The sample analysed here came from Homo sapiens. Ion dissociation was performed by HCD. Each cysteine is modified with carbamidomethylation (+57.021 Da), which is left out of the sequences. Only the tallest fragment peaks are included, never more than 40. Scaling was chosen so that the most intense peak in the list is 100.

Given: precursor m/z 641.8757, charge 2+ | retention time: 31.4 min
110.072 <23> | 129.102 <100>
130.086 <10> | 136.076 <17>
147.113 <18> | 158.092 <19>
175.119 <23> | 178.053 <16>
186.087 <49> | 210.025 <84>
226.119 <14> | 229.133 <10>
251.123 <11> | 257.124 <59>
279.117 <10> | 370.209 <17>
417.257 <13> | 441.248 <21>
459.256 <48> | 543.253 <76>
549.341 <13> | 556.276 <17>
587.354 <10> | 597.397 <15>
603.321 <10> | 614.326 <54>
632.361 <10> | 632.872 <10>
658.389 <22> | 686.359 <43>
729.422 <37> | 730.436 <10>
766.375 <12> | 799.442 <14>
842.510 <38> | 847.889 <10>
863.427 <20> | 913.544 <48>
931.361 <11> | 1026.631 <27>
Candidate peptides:
#1 NAALALAAKPQSK [secure, 99%]
Mods: none; Chemical formula: C56H99N17O17; Monoisotopic mass: 1281.7405 Da; Intensity explained: 53%; Taxon: Homo sapiens; Precursor neutral mass: 1281.737 Da; Order not fixed by the main ion series: N1-A2, P10-S12
Fragment annotation: 147.11 is y1 +K, 459.26 is y4 +PQS, 587.35 is y5 +K, 658.39 is y6 +A, 729.42 is y7 +A, 842.51 is y8 +L, 913.54 is y9 +A, 1026.63 is y10 +L, 549.34 is y11^2 +A, 186.09 is b2 +NA, 257.12 is b3 +A, 370.21 is b4 +L, 441.25 is b5 +A, 129.10 is y1-H2O, 130.09 is y1-NH3, 158.09 is a2, 229.13 is a3, 632.87 is prec-H2O^2, 226.12 is int PQ